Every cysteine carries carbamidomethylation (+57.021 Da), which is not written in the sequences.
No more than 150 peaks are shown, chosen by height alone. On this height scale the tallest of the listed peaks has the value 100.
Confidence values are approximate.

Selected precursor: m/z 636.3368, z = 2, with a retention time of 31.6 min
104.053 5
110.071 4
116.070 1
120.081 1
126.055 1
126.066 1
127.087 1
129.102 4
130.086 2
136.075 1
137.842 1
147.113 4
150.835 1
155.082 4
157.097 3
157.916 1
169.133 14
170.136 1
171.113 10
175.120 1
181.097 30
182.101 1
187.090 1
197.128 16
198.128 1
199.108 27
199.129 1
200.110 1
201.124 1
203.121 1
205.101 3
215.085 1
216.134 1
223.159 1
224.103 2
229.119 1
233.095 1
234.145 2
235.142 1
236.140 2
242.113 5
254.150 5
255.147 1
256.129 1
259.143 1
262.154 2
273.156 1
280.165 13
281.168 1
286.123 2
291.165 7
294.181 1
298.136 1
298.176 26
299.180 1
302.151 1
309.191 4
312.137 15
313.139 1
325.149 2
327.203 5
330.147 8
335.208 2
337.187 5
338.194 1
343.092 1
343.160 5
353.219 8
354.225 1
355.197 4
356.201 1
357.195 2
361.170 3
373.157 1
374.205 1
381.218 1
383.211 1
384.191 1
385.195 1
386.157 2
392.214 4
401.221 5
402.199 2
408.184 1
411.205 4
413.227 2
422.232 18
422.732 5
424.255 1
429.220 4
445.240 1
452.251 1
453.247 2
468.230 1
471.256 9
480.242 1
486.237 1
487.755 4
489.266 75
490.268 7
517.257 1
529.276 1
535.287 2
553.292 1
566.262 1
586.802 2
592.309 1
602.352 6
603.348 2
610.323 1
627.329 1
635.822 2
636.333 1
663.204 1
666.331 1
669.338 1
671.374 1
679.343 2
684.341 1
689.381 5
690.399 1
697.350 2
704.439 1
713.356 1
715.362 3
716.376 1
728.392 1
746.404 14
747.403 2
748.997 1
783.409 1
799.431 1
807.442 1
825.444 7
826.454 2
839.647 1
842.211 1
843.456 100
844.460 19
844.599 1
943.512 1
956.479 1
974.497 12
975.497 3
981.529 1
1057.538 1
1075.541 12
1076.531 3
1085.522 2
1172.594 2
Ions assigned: y1+ +K (147.113); y2+ +S (234.145); y3+ +G (291.165); y4+ +T (392.214); y5+ +P (489.266); y6+ +L (602.352); y7+ +S (689.381); y8+ +G (746.404); y9+ +P (843.456); y9++ (422.232); y10+ +M (974.497); y10++ (487.755); y11+ +T (1075.541); y12+ +P (1172.594); y12++ (586.802); b2+ +VP (197.128); b3+ +T (298.176); b4+ +M (429.220); b8+ (783.409); y1-H2O+ (129.102); y1-NH3+ (130.086); y2-H2O+ (216.134); y3-H2O+ (273.156); y4-H2O+ (374.205); y5-H2O+ (471.256); y7-H2O+ (671.374); y8-H2O+ (728.392); y9-H2O+ (825.444); y9-H2O++ (413.227); y10-H2O+ (956.479); y11-H2O+ (1057.538); y11-H2O++ (529.276); b3-H2O+ (280.165); b4-H2O+ (411.205); a2+ (169.133); a4+ (401.221); parent-H2O++ (627.329); parent++ (636.333); int. PG-CO (127.087); int. PG (155.082); int. PT-CO (171.113); int. PT-H2O (181.097); int. PT (199.108); int. SL (201.124); int. TM-CO (205.101); int. TM-H2O (215.085); int. PGS-H2O (224.103); int. TM (233.095); int. PGS (242.113); int. PTG (256.129); int. MPG (286.123); int. PTM-H2O (312.137); int. PTM (330.147); int. PTGS (343.160); int. PGSL (355.197); int. PGSLP (452.251); Imm-M (104.053); a2+ iso1 (170.136); int. PT-H2O iso1 (182.101); int. PT iso1 (200.110); b3-H2O+ iso1 (281.168); b3+ iso1 (299.180); int. PTM-H2O iso1 (313.139); int. PGSL iso1 (356.201); y9++ iso1 (422.732); y5+ iso1 (490.268); y8+ iso1 (747.403); y9-H2O+ iso1 (826.454); y9+ iso1 (844.460); y10+ iso1 (975.497)
First choice: VPTMPGSLPTGSK
Confidence: 0.99
Modified residues: none; Chemical formula: C55H94N14O18S; Mass error: -0.1 ppm; Observed mass: 1270.659 Da

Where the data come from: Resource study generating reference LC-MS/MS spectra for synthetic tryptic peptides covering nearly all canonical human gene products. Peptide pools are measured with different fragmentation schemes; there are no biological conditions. Fragmentation type: HCD. These are synthetic peptides, not a digest.